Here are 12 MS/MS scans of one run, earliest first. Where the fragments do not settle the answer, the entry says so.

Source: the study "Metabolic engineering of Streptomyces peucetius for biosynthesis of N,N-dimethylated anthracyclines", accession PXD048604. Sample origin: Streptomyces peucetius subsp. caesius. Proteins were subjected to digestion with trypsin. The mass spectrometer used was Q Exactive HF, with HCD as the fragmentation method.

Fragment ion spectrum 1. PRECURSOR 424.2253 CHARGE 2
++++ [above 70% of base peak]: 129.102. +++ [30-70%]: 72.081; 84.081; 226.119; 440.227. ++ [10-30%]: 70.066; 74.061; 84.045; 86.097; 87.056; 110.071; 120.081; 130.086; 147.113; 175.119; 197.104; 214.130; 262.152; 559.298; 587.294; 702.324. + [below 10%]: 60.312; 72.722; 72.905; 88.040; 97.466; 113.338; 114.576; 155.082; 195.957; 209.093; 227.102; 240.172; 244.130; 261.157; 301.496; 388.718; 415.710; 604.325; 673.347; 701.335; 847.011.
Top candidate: GRPEFNK
Confidence: 95%
Bond coverage: 4 of 6; Taxon: Streptomyces peucetius
Peak annotations: 70.066 Imm-P; 84.045 Imm-E-H2O; 84.081 Imm-K-NH3; 87.056 Imm-N; 120.081 Imm-F; 129.102 y1-H2O+; 130.086 y1-NH3+; 147.113 y1+; 197.104 b2-NH3+; 214.130 b2+; 244.130 y2-NH3+; 261.157 y2+; 415.710 precursor-NH3++; 440.227 b4+; 559.298 a5+; 587.294 b5+; 673.347 a6+; 701.335 b6+

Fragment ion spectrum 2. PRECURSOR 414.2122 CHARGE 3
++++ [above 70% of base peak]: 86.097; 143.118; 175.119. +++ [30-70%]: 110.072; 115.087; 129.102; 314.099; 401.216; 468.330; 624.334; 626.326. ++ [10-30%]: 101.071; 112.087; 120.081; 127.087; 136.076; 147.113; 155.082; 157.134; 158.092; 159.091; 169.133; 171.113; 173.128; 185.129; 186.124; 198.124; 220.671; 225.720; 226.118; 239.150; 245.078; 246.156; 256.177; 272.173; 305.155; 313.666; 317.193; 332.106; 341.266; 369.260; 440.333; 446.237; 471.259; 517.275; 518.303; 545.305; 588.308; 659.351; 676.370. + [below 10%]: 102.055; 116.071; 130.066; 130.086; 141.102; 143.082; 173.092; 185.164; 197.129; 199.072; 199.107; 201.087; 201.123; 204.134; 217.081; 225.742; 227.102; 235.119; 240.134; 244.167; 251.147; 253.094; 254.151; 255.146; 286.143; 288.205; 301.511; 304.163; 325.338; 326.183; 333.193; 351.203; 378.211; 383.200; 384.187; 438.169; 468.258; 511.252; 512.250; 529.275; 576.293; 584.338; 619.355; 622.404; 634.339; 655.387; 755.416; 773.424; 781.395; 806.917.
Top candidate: AVDESIPQPER
Confidence: 99%
Bond coverage: 7 of 10; Taxon: Streptomyces peucetius
Peak annotations: 86.097 Imm-L/I; 101.071 Imm-Q; 102.055 Imm-E; 112.087 Imm-R-NH3; 143.118 a2+; 158.092 y1-NH3+; 171.113 b2+; 175.119 y1+; 286.143 b3+; 304.163 y2+; 305.155 y5-NH3++; 313.666 y5++; 383.200 y3-H2O+; 384.187 y3-NH3+; 401.216 y3+; 512.250 y4-NH3+; 529.275 y4+; 576.293 y10-H2O++; 626.326 y5+
Looks chimeric with: KQDVIAAAEAAR [z=3] - 246.156 y2+; 317.193 y3+; 446.237 y4+; 471.259 b4+; 517.275 y5+; 584.338 b5+; 588.308 y6+; 659.351 y7+

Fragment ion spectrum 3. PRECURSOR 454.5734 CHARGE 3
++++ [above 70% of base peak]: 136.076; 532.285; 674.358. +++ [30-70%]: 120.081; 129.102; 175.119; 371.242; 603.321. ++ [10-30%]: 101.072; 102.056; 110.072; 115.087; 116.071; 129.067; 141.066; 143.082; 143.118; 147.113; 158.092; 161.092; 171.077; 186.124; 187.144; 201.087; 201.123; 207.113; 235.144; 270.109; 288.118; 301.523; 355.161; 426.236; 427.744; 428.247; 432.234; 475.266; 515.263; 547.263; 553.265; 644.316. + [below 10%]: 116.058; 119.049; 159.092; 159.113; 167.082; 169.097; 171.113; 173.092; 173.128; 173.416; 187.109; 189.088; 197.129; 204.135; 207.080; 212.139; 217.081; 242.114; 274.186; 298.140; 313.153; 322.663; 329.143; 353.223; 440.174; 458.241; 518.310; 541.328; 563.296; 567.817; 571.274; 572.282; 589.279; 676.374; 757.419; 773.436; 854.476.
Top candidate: STAESLVAAGNSVR
Confidence: 99%
Bond coverage: 8 of 13
Peak annotations: 102.056 Imm-E; 158.092 y1-NH3+; 161.092 a2+; 171.077 b2-H2O+; 175.119 y1+; 189.088 b2+; 242.114 b3-H2O+; 270.109 int. AES-H2O; 274.186 y2+; 288.118 int. AES; 458.241 y4-NH3+; 475.266 y4+; 515.263 y5-NH3+; 532.285 y5+; 571.274 b6-H2O+; 589.279 b6+; 603.321 y6+; 674.358 y7+; 773.436 y8+

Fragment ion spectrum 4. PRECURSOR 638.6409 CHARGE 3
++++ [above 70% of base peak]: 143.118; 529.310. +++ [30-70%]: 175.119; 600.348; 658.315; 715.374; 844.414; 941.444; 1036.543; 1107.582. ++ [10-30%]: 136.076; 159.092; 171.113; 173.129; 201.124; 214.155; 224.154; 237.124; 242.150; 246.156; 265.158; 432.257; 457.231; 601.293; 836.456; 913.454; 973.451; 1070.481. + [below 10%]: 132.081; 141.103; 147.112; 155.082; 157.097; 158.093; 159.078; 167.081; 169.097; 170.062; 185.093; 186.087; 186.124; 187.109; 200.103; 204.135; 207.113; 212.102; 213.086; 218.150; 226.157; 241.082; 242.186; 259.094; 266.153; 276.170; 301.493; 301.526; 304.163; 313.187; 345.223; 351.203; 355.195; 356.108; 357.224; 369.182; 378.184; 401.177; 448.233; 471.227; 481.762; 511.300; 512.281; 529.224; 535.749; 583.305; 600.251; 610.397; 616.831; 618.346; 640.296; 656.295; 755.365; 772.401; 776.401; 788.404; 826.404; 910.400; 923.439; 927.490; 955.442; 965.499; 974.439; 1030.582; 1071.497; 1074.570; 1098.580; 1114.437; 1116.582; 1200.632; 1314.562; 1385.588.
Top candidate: TVREDGPWEEDAPSVAR
Confidence: 99%
Bond coverage: 14 of 16
Peak annotations: 141.103 int. AP-CO; 143.118 int. VA-CO; 155.082 int. GP; 157.097 int. PS-CO; 158.093 y1-NH3+; 159.092 Imm-W; 167.081 int. PS-H2O; 169.097 int. AP; 171.113 int. VA; 173.129 a2+; 175.119 y1+; 185.093 int. PS; 187.109 int. SV; 201.124 b2+; 241.082 int. EE-H2O; 246.156 y2+; 259.094 int. EE; 265.158 y5++; 345.223 y3+; 355.195 int. APSV; 357.224 b3+; 369.182 b7-H2O++; 378.184 b7++; 401.177 int. RED; 432.257 y4+; 471.227 b8++; 511.300 y5-H2O+; 512.281 y5-NH3+; 529.310 y5+; 535.749 b9++; 600.348 y6+; 601.293 b5+; 640.296 b6-H2O+; 658.315 b6+; 715.374 y7+; 755.365 b7+; 826.404 y8-H2O+; 844.414 y8+; 913.454 a8+; 923.439 b8-H2O+; 941.444 b8+; 955.442 y9-H2O+; 973.451 y9+; 1070.481 b9+; 1314.562 b11+; 1385.588 b12+

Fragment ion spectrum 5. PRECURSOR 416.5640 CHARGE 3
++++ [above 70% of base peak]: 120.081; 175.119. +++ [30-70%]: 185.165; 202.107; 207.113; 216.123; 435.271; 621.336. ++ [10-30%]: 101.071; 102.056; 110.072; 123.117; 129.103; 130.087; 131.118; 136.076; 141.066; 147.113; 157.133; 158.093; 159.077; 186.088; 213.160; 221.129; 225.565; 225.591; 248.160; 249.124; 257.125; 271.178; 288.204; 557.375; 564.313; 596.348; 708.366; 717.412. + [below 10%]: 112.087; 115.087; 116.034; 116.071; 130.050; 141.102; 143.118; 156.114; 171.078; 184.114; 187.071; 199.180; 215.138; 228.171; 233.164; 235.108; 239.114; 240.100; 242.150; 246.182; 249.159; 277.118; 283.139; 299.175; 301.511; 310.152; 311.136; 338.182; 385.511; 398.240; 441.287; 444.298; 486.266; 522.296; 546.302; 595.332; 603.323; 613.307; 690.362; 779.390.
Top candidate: VIQGAASGEFLR
Confidence: 99%
Bond coverage: 8 of 11; Taxon: Streptomyces peucetius
Peak annotations: 101.071 Imm-Q; 102.056 Imm-E; 112.087 Imm-R-NH3; 120.081 Imm-F; 158.093 y1-NH3+; 175.119 y1+; 185.165 a2+; 213.160 b2+; 257.125 int. QGA; 271.178 y2-NH3+; 288.204 y2+; 398.240 b4+; 435.271 y3+; 546.302 y4-H2O+; 564.313 y4+; 603.323 y5-H2O+; 621.336 y5+; 690.362 y6-H2O+; 708.366 y6+

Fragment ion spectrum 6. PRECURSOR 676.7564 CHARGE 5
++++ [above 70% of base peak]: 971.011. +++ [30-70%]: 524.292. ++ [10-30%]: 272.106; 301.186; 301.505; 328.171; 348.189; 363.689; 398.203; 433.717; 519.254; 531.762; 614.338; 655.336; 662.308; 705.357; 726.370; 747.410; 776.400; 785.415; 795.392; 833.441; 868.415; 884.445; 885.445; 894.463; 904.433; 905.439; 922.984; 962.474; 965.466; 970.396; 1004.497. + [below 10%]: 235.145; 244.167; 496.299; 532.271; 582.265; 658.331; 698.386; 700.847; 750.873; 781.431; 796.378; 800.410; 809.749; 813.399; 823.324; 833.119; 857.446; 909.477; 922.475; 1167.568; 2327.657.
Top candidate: RAPAGAMASAAADLGKPGPEAYVPGHGRPSLPGPR
Confidence: 90%
Bond coverage: 9 of 34
Peak annotations: 328.171 b7++; 363.689 b8++; 398.203 b9-H2O++; 433.717 b10-H2O++; 496.299 a6+; 524.292 b6+; 614.338 y12++; 655.336 b7+; 726.370 b8+; 785.415 y23+++; 795.392 b9-H2O+; 796.378 b9-NH3+; 813.399 b9+; 884.445 b10+; 885.445 y17-NH3++; 922.475 y18++; 922.984 y18++ 13C; 971.011 y19++

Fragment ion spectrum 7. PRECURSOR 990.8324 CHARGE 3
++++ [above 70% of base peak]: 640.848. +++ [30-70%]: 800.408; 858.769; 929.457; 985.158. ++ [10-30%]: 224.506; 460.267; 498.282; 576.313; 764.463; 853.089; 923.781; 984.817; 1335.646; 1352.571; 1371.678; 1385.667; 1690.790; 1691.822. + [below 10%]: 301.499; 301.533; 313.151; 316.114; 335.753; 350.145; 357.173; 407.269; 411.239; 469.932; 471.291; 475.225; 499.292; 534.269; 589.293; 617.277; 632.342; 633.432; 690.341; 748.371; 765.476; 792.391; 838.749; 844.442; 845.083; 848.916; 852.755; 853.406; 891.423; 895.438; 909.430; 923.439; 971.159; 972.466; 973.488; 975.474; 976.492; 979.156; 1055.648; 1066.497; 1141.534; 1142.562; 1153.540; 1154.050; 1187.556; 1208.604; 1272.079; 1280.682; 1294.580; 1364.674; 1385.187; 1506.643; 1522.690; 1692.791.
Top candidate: AIPDHISHGTRADGFDGVEHLREWVR
Confidence: 60%
Peak annotations: 350.145 int. PDH; 460.267 y3+; 498.282 y7++; 534.269 b5+; 632.342 y10-NH3++; 640.848 y10++; 800.408 y13++; 848.916 y14-H2O++; 929.457 y24+++; 984.817 precursor-H2O+++; 985.158 precursor-NH3+++; 1154.050 y20-NH3++; 1280.682 y10+; 1371.678 b13+; 1690.790 b16+

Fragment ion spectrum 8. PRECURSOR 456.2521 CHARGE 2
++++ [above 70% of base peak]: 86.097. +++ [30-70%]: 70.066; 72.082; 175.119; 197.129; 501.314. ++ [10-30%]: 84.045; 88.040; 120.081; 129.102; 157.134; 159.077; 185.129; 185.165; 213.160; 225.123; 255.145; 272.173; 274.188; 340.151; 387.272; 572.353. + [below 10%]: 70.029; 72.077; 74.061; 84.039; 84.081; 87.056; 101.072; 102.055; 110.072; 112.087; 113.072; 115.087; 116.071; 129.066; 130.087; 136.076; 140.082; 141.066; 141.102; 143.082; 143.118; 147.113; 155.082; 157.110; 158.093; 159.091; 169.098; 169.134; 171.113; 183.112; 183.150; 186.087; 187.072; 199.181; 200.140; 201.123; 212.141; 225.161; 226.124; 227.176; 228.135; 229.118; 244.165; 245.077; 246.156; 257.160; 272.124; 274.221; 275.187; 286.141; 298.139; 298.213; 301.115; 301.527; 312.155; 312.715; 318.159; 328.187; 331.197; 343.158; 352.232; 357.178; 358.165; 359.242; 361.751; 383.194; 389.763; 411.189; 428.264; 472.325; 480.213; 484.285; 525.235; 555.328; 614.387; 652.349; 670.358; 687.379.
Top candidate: (-17.03)-QLDANLVR
Confidence: 99%
Bond coverage: 6 of 7; Taxon: Streptomyces peucetius
Peak annotations: 72.082 Imm-V; 84.045 a1+; 86.097 Imm-L/I; 87.056 Imm-N; 88.040 Imm-D; 101.072 Imm-Q; 112.087 Imm-R-NH3; 157.110 y1-H2O+; 158.093 y1-NH3+; 159.077 int. DA-CO; 175.119 y1+; 185.165 int. LV-CO; 186.087 int. AN; 187.072 int. DA; 197.129 a2+; 200.140 int. NL-CO; 201.123 int. LD-CO; 213.160 int. LV; 225.123 b2+; 228.135 int. NL; 229.118 int. LD; 257.160 y2-NH3+; 274.188 y2+; 301.115 int. DAN; 312.155 a3+; 340.151 b3+; 383.194 a4+; 387.272 y3+; 411.189 b4+; 484.285 y4-NH3+; 501.314 y4+; 525.235 b5+; 555.328 y5-NH3+; 572.353 y5+; 670.358 y6-NH3+; 687.379 y6+

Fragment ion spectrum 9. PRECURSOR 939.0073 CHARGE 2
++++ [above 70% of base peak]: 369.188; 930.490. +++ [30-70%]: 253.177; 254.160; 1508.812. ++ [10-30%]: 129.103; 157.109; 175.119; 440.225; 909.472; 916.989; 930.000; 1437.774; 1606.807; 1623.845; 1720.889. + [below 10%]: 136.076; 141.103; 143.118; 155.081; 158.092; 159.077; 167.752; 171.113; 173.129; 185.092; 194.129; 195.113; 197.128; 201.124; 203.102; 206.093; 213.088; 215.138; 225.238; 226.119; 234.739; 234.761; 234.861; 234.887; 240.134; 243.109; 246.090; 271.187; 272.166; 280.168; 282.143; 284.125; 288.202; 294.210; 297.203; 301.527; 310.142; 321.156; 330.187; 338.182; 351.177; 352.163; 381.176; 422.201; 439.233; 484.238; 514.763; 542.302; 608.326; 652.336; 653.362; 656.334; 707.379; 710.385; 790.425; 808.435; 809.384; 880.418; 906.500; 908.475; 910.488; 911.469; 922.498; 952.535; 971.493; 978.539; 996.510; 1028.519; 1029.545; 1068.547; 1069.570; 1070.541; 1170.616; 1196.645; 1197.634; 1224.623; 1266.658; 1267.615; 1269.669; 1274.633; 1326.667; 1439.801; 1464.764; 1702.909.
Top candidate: RPDAPAVTYGPVTLTYR
Confidence: 90%
Bond coverage: 13 of 16
Peak annotations: 136.076 Imm-Y; 143.118 int. AV-CO; 155.081 int. GP; 157.109 y1-H2O+; 158.092 y1-NH3+; 171.113 int. AV; 173.129 int. VT-CO; 175.119 y1+; 185.092 int. PD-CO; 197.128 int. PV; 201.124 int. VT; 213.088 int. PD; 215.138 int. TL; 240.134 int. APA; 254.160 b2+; 284.125 int. PDA; 321.156 y2-NH3+; 338.182 y2+; 351.177 b3-H2O+; 352.163 b3-NH3+; 369.188 b3+; 381.176 int. PDAP; 422.201 y3-NH3+; 439.233 y3+; 440.225 b4+; 514.763 b10++; 653.362 y5+; 707.379 b7+; 710.385 y13-H2O++; 790.425 b8-H2O+; 808.435 b8+; 906.500 y8+; 930.000 precursor-H2O++; 930.490 precursor-NH3++; 971.493 b9+; 1028.519 b10+; 1069.570 y9+; 1170.616 y10+; 1196.645 a12+; 1224.623 b12+; 1269.669 y11+; 1437.774 y13+; 1508.812 y14+; 1606.807 y15-NH3+; 1623.845 y15+; 1720.889 y16+

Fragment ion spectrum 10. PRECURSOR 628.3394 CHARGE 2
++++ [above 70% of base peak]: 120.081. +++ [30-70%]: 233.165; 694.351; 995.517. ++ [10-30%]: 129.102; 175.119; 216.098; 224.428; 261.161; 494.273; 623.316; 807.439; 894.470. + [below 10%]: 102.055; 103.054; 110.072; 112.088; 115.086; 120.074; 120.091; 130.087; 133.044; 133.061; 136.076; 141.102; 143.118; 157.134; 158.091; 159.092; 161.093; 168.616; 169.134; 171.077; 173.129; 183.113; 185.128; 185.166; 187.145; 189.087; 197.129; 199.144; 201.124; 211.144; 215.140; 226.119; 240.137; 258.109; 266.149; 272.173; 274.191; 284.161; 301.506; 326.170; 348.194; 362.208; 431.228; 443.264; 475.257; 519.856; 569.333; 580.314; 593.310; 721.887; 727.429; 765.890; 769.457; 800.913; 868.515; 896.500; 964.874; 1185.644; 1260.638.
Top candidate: FLTSLAEGYVR
Confidence: 99%
Bond coverage: 8 of 10
Peak annotations: 102.055 Imm-E; 112.088 Imm-R-NH3; 120.081 Imm-F; 136.076 Imm-Y; 157.134 int. LA-CO; 158.091 y1-NH3+; 161.093 int. TS-CO; 171.077 int. TS-H2O; 173.129 int. SL-CO; 175.119 y1+; 183.113 int. SL-H2O; 185.128 int. LA; 187.145 int. LT-CO; 189.087 int. TS; 197.129 int. LT-H2O; 201.124 int. SL; 215.140 int. LT; 233.165 a2+; 258.109 int. AEG; 261.161 b2+; 274.191 y2+; 362.208 b3+; 431.228 b4-H2O+; 494.273 y4+; 623.316 y5+; 694.351 y6+; 807.439 y7+; 894.470 y8+; 995.517 y9+

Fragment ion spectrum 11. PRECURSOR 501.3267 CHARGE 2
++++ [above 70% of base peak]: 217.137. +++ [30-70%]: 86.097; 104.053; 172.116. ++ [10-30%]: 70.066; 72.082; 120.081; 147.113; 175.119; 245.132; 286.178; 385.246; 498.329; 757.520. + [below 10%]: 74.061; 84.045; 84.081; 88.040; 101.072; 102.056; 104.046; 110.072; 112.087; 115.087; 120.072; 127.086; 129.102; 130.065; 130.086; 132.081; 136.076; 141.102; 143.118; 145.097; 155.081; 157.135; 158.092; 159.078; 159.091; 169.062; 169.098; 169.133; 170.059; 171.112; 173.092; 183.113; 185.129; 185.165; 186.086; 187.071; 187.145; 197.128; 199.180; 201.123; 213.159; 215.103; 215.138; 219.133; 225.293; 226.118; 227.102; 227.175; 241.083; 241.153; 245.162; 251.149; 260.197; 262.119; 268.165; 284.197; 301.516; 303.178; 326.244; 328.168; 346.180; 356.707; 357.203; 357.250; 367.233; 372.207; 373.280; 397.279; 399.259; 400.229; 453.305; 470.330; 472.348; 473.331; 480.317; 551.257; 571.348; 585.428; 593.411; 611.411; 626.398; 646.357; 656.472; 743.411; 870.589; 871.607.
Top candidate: MITAIVLIK
Confidence: 99%
Bond coverage: 7 of 8; Taxon: Streptomyces peucetius
Peak annotations: 72.082 Imm-V; 74.061 Imm-T; 84.081 Imm-K-NH3; 86.097 Imm-L/I; 104.053 Imm-M; 129.102 y1-H2O+; 130.086 y1-NH3+; 145.097 int. TA-CO; 147.113 y1+; 155.081 int. TA-H2O; 157.135 int. AI-CO; 173.092 int. TA; 185.129 int. AI; 185.165 int. IV-CO; 187.145 int. IT-CO; 197.128 int. IT-H2O; 199.180 int. LI-CO; 213.159 int. IV; 215.138 int. IT; 217.137 a2+; 227.175 int. LI; 245.132 b2+; 260.197 y2+; 268.165 int. ITA-H2O; 284.197 int. AIV; 286.178 int. ITA; 326.244 int. IVL; 328.168 b3-H2O+; 346.180 b3+; 373.280 y3+; 385.246 int. TAIV; 397.279 int. AIVL; 399.259 int. ITAI; 472.348 y4+; 585.428 y5+; 656.472 y6+; 757.520 y7+

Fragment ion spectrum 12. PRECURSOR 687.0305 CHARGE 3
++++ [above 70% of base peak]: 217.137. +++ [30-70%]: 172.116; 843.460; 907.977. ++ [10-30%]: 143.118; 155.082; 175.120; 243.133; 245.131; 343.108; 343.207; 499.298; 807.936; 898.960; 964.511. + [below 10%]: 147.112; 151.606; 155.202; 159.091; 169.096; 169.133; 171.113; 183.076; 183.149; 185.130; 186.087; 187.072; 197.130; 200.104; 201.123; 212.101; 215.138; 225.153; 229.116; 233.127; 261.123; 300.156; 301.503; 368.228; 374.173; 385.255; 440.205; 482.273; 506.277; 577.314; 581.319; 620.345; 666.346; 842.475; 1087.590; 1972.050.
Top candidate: MIEAGTVMRDLTLENPIR
Confidence: 90%
Bond coverage: 8 of 17; Taxon: Streptomyces peucetius
Peak annotations: 175.120 y1+; 197.130 int. LT-H2O; 201.123 int. TV; 212.101 int. NP; 215.138 int. LT; 217.137 a2+; 229.116 int. DL; 243.133 int. IE; 245.131 b2+; 368.228 y3-NH3+; 374.173 b3+; 385.255 y3+; 482.273 y4-NH3+; 499.298 y4+; 807.936 y14++; 842.475 y7+; 843.460 y15++; 898.960 y16-H2O++; 907.977 y16++; 964.511 y17++